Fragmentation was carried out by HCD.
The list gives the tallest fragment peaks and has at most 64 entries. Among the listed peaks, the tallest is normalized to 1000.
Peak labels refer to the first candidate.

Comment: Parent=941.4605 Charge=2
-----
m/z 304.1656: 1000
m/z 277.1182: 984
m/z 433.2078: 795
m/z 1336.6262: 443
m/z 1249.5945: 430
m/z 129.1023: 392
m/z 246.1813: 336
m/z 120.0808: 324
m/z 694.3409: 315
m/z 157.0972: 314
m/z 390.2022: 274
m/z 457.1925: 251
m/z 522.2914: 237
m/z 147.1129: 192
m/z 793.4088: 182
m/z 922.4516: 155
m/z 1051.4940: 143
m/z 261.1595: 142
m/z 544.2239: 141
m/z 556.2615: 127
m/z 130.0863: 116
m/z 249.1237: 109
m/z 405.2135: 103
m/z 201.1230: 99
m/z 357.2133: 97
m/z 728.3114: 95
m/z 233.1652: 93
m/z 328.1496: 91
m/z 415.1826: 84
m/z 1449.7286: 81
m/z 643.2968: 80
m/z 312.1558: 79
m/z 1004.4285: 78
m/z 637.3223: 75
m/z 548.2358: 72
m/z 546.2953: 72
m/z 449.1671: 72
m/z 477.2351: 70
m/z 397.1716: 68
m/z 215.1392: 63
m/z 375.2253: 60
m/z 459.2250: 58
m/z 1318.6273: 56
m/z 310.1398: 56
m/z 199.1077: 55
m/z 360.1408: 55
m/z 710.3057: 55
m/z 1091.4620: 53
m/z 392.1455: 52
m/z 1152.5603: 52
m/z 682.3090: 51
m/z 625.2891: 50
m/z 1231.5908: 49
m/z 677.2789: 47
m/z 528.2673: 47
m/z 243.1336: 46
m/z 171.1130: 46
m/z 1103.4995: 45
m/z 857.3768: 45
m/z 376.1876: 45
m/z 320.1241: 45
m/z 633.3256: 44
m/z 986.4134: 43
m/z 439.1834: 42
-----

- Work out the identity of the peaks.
  147.1129 y1
246.1813 y2
375.2253 y3
522.2914 y4
637.3223 y5
694.3409 y6
793.4088 y7
922.4516 y8
1051.4940 y9
1249.5945 y11
1336.6262 y12
157.0972 b1
304.1656 b2
433.2078 b3
546.2953 b4
633.3256 b5
130.0863 y1-NH3
357.2133 y3-H2O
1231.5908 y11-H2O
1318.6273 y12-H2O
129.1023 a1
405.2135 a3
171.1130 PT-CO internal
199.1077 PT internal
201.1230 IS internal
215.1392 EI-CO internal
243.1336 EI internal
249.1237 FE-CO internal
277.1182 FE internal
310.1398 PTE-H2O internal
320.1241 GDF internal
328.1496 PTE internal
360.1408 TEE internal
376.1876 FEV internal
390.2022 FEI internal
392.1455 DFE internal
415.1826 SPTE internal
449.1671 GDFE internal
457.1925 PTEE internal
477.2351 FEIS internal
556.2615 PTEEV internal
120.0808 imm F

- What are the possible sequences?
  [Carbamyl]-IFEISPTEEVGDFEVK - very strong, 99%

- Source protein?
  Ras GTPase-activating-like protein IQGAP1 (IQGAP1, P46940), residues 1589 to 1604.

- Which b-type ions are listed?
  b1, b2, b3, b4 and b5.

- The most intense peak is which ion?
  The peak at m/z 304.1656 is b2: the first 2 residues (IF), charge 1+.